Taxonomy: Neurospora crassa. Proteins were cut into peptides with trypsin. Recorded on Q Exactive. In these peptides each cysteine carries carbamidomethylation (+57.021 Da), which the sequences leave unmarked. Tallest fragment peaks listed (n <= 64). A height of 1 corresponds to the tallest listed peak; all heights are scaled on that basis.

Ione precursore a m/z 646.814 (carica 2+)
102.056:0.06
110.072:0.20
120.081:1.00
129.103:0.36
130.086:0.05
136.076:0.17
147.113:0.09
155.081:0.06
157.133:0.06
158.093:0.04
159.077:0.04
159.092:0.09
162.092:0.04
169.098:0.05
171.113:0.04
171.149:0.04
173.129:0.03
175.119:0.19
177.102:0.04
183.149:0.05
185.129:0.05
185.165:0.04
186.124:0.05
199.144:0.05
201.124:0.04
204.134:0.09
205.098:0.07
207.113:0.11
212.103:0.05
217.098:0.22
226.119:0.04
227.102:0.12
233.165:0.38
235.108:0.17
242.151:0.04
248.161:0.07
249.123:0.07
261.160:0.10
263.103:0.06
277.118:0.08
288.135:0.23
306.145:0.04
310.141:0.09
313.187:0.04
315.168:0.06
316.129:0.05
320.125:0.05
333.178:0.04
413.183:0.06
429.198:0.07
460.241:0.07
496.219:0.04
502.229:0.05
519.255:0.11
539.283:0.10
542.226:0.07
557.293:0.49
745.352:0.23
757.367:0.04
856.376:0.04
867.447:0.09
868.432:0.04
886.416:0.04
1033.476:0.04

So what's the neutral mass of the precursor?
It comes to 1291.613 Da, via (m/z − 1.00728) × 2.

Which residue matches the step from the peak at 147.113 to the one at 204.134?
The interval measures 57.021 and matches glycine (G), residue mass 57.021.

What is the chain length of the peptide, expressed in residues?
It has 11 residues.

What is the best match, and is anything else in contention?
FSALEPEWEGK
Match confidence: confident
Other contenders: none

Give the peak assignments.
E immonium 102.056 | F immonium 120.081 | y1-H2O+ 129.103 | y1-NH3+ 130.086 | y1+ 147.113 | W immonium 159.092 | y2-H2O+ 186.124 | y2+ 204.134 | a2+ 207.113 | b2-H2O+ 217.098 | b2+ 235.108 | b3-H2O+ 288.135 | b3+ 306.145 | y3-H2O+ 315.168 | y3+ 333.178 | internal PEW 413.183 | y4-NH3+ 502.229 | y4+ 519.255 | internal EPEW 542.226 | y6+ 745.352 | y7-H2O+ 856.376

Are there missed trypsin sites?
No.

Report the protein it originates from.
Uncharacterized protein (NCU08358, Q7SGQ7), residues 508 to 518.

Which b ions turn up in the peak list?
b2 and b3.